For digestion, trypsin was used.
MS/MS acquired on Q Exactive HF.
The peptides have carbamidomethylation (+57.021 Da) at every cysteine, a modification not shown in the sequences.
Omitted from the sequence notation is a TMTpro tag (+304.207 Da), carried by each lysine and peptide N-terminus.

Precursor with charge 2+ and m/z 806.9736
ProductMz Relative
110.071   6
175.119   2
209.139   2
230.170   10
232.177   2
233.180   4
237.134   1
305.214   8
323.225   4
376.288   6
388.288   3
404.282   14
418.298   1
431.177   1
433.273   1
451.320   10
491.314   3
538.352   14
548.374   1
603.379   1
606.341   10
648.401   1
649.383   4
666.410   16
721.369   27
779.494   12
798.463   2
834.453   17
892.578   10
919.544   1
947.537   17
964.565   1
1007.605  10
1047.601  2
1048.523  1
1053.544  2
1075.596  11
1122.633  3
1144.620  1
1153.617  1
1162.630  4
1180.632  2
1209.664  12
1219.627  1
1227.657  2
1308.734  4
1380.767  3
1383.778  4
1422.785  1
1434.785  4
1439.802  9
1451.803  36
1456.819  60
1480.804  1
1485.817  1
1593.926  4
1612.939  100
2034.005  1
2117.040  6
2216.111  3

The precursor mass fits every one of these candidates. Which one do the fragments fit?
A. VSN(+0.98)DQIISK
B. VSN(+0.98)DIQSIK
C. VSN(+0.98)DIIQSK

C
Match counts for b and y ions: 12 for A, 12 for B and 16 for C.

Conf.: 99%
Marked peaks:
451.320 y1
538.352 y2
666.410 y3
779.494 y4
892.578 y5
1007.605 y6
1122.633 y7
1209.664 y8
404.282 b1
491.314 b2
606.341 b3
721.369 b4
834.453 b5
947.537 b6
1075.596 b7
1162.630 b8
648.401 y3-H2O
649.383 y3-NH3
1144.620 b8-H2O
376.288 a1
919.544 a6
1047.601 a7
798.463 precursor-NH3^2+
1612.939 precursor
431.177 int(SN(+0.98)DI)
305.214 cleaved tag